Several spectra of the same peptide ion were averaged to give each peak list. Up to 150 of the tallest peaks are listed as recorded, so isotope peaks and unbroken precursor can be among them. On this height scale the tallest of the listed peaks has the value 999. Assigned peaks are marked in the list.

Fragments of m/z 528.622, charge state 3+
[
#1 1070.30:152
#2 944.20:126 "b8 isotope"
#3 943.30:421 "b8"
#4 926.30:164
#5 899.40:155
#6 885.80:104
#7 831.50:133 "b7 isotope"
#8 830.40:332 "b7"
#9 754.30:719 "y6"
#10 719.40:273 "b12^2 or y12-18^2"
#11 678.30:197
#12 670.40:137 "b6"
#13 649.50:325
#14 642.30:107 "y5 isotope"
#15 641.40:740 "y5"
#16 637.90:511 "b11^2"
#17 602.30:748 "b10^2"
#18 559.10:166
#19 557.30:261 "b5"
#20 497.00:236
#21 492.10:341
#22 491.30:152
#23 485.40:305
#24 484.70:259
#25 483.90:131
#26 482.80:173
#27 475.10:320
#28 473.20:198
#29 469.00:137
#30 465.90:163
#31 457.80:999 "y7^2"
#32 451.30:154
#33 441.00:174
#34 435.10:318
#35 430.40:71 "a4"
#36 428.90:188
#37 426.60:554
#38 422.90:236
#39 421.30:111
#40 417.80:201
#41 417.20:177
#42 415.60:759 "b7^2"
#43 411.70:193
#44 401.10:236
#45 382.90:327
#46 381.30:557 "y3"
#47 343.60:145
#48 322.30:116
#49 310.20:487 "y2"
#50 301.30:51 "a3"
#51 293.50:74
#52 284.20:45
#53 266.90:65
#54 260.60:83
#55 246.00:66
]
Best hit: QSLEVIC(cam)LLFAYK, probability 99%
Modifications: carbamidomethylation on C7
Elemental formula: C74H118N16O20S
Calculated mass: 1582.8429 Da
Intensity explained: 51%
Backbone bonds with an ion: 6 of 12
Order not shown by the fragments: Q1-V5, L9-F10, Y12-K13

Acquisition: The analysed material came from Schizosaccharomyces pombe. Fragmentation method: CID. Fragment m/z values are accurate only to about 0.5.